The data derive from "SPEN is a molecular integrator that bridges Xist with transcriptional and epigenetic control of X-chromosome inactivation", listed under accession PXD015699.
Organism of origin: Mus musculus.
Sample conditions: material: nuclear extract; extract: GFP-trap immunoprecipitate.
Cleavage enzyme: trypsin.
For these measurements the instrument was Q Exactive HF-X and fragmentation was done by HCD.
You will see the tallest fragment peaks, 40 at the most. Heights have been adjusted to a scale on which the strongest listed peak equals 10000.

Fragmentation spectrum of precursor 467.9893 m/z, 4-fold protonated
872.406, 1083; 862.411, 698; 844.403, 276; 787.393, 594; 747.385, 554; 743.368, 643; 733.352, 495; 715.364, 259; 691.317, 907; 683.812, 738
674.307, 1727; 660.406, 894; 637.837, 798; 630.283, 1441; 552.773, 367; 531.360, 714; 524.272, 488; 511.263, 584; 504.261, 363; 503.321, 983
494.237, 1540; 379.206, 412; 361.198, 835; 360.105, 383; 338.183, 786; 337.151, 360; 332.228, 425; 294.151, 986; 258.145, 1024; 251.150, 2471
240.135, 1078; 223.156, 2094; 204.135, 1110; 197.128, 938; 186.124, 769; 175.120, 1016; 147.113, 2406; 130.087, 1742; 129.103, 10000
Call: HLQDKAEGKDEDVKEK
Assignment confidence: 0.99
Modifications: none
Theoretical neutral mass: 1867.9276 Da
Explained intensity: 65%
Backbone bonds with an ion: 9 of 15
From protein: Pre-mRNA cleavage complex 2 protein Pcf11 (Pcf11, G3X9Z4)
Residues: 408-423
Taxon: Mus musculus
Order taken from the database: H1-L2, K5-E7, G8-K9, E11-D12, K14-E15
Peaks accounted for: {"129.103": "y1-H2O", "251.150": "b2", "147.113": "y1", "223.156": "a2", "130.087": "y1-NH3", "494.237": "b4", "258.145": "y2-H2O", "503.321": "y4", "361.198": "b3-H2O", "338.183": "b6-H2O 2+", "186.124": "internal GK", "683.812": "b12 2+", "862.411": "y7", "747.385": "y6", "733.352": "b13 2+", "524.272": "y9 2+", "379.206": "b3", "360.105": "internal DED", "552.773": "b10-H2O 2+", "504.261": "b9 2+", "844.403": "y7-H2O"}
Further peaks fit a co-eluting peptide: NERETLEKAKGK, 3+, precursor 468.26. Ions: y2 204.135, y3 332.228, y5 531.360, b5 630.283, y6 660.406, b6 743.368, b7 872.406